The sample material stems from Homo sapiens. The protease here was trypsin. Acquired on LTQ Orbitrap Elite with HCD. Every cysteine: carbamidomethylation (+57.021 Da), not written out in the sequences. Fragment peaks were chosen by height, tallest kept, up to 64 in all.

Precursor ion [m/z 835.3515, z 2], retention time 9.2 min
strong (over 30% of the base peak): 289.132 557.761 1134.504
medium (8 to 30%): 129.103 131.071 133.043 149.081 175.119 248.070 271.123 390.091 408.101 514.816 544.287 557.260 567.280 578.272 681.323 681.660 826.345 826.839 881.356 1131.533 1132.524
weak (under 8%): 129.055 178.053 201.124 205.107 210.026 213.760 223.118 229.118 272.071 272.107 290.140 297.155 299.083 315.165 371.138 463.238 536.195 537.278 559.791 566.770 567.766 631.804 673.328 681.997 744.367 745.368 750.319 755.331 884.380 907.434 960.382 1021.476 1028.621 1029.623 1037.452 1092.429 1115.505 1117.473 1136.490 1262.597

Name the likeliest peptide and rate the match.
CSCKPGVMGDKCDR (almost certain, 99%)

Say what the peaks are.
175.119 y1; 578.272 y4; 750.319 y6; 881.356 y7; 1037.452 y9; 1134.504 y10; 1262.597 y11; 631.804 y11²⁺; 755.331 y13²⁺; 248.070 b2; 408.101 b3; 536.195 b4; 1092.429 b10; 1117.473 y10-NH3; 390.091 b3-H2O; 960.382 b9-NH3; 133.043 a1; 826.345 p-H2O²⁺; 826.839 p-NH3²⁺; 289.132 CK internal